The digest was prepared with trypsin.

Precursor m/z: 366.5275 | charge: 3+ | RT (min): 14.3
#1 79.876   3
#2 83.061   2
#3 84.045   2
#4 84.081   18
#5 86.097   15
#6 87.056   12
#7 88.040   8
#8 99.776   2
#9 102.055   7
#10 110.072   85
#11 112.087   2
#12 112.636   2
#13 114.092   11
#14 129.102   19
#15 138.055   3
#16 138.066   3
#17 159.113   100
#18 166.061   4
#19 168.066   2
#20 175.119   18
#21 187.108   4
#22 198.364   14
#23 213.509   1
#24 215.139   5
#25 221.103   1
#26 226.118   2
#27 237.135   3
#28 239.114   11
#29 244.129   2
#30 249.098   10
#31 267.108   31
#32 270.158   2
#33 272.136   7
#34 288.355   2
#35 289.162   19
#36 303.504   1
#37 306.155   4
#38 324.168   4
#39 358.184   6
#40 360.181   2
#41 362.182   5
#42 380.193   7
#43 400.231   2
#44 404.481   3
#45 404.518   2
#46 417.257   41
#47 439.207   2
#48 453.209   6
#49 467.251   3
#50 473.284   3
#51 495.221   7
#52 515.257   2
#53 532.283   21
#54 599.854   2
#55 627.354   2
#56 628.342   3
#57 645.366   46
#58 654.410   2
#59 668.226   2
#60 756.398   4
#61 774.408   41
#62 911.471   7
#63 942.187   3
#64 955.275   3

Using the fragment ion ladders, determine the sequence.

The precursor appears at m/z 366.5275 with charge 3+; its neutral mass is 1096.561 Da.

y series, read from the C-terminus, starting from water plus a proton (19.018):
y1 175.119: +156.101 = R
y2 289.162: +114.043 = N
y3 417.257: +128.095 = K
y4 532.283: +115.026 = D
y5 645.366: +113.083 = L/I
y6 774.408: +129.042 = E
y7 911.471: +137.063 = H
Remainder from the last y ion to MH+: 186.10 = a gap, perhaps W, or S + V

In the b series, reading runs from the N-terminus and begins at a proton (1.007):
b2 187.108: +186.101 = a gap, perhaps S + V
b3 324.168: +137.060 = H
b4 453.209: +129.041 = E

Putting the steps together: {186.101}HELDKNR. This is not a full sequence. Mass does not tell L from I, so L stands for either.

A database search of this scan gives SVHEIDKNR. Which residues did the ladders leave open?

186.101 Da is SV, whose residues add up to 186.100.
Its calculated mass is 1096.563 Da, and the precursor gives 1096.561.

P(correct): 99%
Assignments: [(159.113, "a2"), (110.072, "immonium H"), (645.366, "y5"), (774.408, "y6"), (417.257, "y3"), (267.108, "int. HE"), (532.283, "y4"), (289.162, "y2"), (175.119, "y1"), (84.081, "immonium K-NH3"), (86.097, "immonium L/I"), (87.056, "immonium N"), (239.114, "int. HE-CO"), (249.098, "int. HE-H2O"), (88.040, "immonium D"), (272.136, "y2-NH3"), (495.221, "int. HEID"), (911.471, "y7"), (102.055, "immonium E"), (380.193, "int. HEI"), (453.209, "b4"), (362.182, "int. HEI-H2O"), (756.398, "y6-H2O"), (306.155, "b3-H2O"), (324.168, "b3"), (187.108, "b2"), (237.135, "int. VH"), (628.342, "y5-NH3"), (84.045, "immonium E-H2O"), (627.354, "y5-H2O"), (515.257, "y4-NH3"), (400.231, "y3-NH3"), (112.087, "immonium R-NH3"), (244.129, "int. DK")]